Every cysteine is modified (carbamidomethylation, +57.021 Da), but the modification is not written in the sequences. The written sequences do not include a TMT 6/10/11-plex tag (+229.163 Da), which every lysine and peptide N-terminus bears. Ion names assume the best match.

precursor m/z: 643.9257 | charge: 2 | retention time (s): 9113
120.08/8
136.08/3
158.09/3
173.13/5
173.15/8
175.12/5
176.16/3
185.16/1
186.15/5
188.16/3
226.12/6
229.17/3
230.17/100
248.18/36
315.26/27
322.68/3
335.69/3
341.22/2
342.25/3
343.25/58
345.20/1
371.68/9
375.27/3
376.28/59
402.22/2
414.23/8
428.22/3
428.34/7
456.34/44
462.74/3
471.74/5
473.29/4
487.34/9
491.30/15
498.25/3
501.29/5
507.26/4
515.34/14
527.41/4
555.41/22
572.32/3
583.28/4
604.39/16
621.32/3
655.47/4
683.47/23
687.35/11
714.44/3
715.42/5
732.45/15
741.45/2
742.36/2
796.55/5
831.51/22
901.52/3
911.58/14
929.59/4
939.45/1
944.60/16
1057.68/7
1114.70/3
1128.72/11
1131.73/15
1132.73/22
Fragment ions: 376.28 y1 +K | 491.30 y2 +D | 604.39 y3 +L | 732.45 y4 +Q | 831.51 y5 +V | 944.60 y6 +I | 343.25 b1 +L | 456.34 b2 +I | 555.41 b3 +V | 683.47 b4 +Q | 796.55 b5 +L | 911.58 b6 +D | 473.29 y2-H2O | 714.44 y4-H2O | 715.42 y4-NH3 | 315.26 a1 | 428.34 a2 | 527.41 a3 | 655.47 a4 | 341.22 internal-IVQ | 230.17 intact tag
Candidates:
* LIVQLDK | 99%
Modified residues: only the fixed ones
Calculated mass: 1285.8375 Da
Precursor error: -0.5 ppm
Cleavages seen: 6 of 6
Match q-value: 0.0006
Protein: Sodium-dependent phosphate transport protein 2B (SLC34A2, O95436)
Location: 274-280
Organism: Homo sapiens
Measured neutral mass: 1285.837 Da
Residues whose order the peaks leave open: none

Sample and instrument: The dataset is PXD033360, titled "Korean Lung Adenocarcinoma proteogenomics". In terms of species, the sample is from Homo sapiens. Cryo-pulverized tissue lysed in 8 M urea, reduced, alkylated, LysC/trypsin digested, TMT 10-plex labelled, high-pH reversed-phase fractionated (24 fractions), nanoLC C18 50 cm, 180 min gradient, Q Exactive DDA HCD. Sample conditions: material: lung tissue; clinical group: never-smoker lung adenocarcinoma without EGFR or ALK alteration; extract: tryptic peptides, high-pH reversed-phase fraction, global proteome; fraction: 23. Protein digestion was performed with trypsin. Mass spectrometer: Q Exactive. Fragmentation method: HCD.